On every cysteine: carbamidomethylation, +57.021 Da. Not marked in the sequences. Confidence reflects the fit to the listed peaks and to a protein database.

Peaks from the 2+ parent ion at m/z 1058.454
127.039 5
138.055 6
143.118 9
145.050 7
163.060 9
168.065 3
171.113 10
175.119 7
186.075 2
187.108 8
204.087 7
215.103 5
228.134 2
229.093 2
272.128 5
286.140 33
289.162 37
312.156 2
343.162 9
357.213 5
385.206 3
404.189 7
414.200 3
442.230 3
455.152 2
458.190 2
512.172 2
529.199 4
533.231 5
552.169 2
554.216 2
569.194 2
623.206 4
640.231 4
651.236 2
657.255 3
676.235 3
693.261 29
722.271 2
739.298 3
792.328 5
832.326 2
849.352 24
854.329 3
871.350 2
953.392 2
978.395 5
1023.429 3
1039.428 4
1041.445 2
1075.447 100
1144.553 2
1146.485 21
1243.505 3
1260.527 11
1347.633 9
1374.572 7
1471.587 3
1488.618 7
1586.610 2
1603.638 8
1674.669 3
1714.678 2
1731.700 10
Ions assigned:
175.119 y1 +R
289.162 y2 +N
404.189 y3 +D
533.231 y4 +E
693.261 y5 +C
792.328 y6 +V
849.352 y7 +G
978.395 y8 +E
1075.447 y9 +P
1146.485 y10 +A
1260.527 y11 +N
1374.572 y12 +N
1488.618 y13 +N
1603.638 y14 +D
1674.669 y15 +A
1731.700 y16 +G
171.113 b2 +AV
286.140 b3 +D
385.206 b4 +V
442.230 b5 +G
676.235 y5-17
832.326 y7-17
1243.505 y11-17
1471.587 y13-17
1586.610 y14-17
1714.678 y16-17
953.392 b10-17
143.118 a2
357.213 a4
187.108 int. VD-28
215.103 int. VD
228.134 int. VGA
229.093 int. NN
272.128 int. DVG
343.162 int. DVGA
Top hit: AVDVGADNNNAPEGVCEDNR
Assignment confidence: very strong
Modified residues: only the fixed ones
Chemical formula: C82H130N28O36S
Theoretical neutral mass: 2114.8923 Da
Matched intensity: 79%
Backbone bonds with an ion: 18 of 19
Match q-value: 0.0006
Organism: Spodoptera frugiperda
Observed mass: 2114.893 Da

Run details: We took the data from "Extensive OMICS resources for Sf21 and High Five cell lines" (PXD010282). The study's record names Spodoptera frugiperda and Trichoplusia ni. The sample: strain: Sf21; material: cells; extract: tryptic peptides, high pH reversed-phase prefractionated; method: MaxQuant Andromeda peak list, HCD FTMS. Digestion of the proteins employed trypsin. The peak lists were processed by MaxQuant, which moves fragments of known charge to their 1+ m/z.